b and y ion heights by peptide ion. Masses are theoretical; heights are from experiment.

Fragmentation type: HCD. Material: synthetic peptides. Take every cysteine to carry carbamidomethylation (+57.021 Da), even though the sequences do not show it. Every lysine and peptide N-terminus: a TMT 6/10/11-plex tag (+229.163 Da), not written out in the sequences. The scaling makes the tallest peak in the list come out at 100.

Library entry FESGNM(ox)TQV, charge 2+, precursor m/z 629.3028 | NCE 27
118.086 4 y1
246.145 45 y2
347.193 25 y3
377.239 7 b1
494.228 5 y4
593.313 15 b3
650.335 18 b4
764.378 100 b5
911.413 84 b6
1012.461 67 b7
1140.519 5 b8

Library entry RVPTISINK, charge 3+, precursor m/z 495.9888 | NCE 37
193.639 22 b1²⁺
243.174 4 b2²⁺
291.700 4 b3²⁺
302.205 4 y3²⁺
342.224 47 b4²⁺
376.276 79 y1
386.271 24 b1
398.766 22 b5²⁺
442.282 77 b6²⁺
485.340 22 b2
498.824 17 b7²⁺
555.845 21 b8²⁺
603.403 59 y3
683.440 17 b4
690.435 100 y4
796.524 10 b5
803.519 14 y5
883.556 17 b6
904.567 3 y6
996.640 3 b7
1001.619 6 y7
1110.683 5 b8

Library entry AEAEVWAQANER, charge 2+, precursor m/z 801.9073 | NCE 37
175.119 59 y1
301.207 38 b1
304.162 8 y2
418.204 7 y3
430.250 49 b2
489.242 13 y4
501.287 26 b3
617.300 9 y5
630.330 100 b4
688.337 20 y6
729.398 100 b5
874.417 27 y7
915.477 33 b6
973.485 27 y8
986.514 27 b7
1102.528 13 y9
1114.573 12 b8
1173.565 28 y10
1185.610 4 b9
1299.653 2 b10
1302.607 19 y11

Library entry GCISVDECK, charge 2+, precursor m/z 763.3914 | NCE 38
287.192 42 b1
376.276 50 y1
447.222 100 b2
536.306 54 y2
560.306 44 b3
647.338 69 b4
665.349 74 y3
746.407 21 b5
780.376 35 y4
861.434 70 b6
879.444 12 y5
966.476 28 y6
990.476 15 b7
1079.560 8 y7
1150.507 5 b8
1239.591 4 y8